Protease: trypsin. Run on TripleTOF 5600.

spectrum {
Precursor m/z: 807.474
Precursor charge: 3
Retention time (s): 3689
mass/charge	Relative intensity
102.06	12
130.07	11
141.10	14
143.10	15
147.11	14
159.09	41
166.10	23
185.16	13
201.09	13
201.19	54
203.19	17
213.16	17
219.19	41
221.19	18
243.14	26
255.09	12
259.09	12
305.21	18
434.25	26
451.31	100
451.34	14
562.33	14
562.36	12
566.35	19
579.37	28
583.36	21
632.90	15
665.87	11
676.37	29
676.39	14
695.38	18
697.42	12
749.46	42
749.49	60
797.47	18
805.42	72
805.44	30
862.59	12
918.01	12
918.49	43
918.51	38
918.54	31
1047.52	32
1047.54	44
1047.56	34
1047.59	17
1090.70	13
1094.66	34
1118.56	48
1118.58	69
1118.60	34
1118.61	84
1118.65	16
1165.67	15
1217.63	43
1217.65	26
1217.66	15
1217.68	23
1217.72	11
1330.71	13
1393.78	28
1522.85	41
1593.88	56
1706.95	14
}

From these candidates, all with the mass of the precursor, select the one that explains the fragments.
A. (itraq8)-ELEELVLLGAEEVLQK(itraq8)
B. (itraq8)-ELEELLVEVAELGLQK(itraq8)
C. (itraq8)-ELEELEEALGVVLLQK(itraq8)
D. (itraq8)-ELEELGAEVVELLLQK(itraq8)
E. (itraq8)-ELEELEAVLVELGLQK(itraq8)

Answer: E
b and y ions matched in the spectrum: 6 for A, 7 for B, 7 for C, 6 for D and 10 for E.

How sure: confident
Fragment ions: 434.25: b1+, 451.31: y1+, 562.36: y2-NH3+, 579.37: y2+, 676.37: b3+, 749.49: y4+, 805.42: b4+, 918.51: b5+, 1047.56: b6+, 1118.58: b7+, 1217.66: b8+, 1330.71: b9+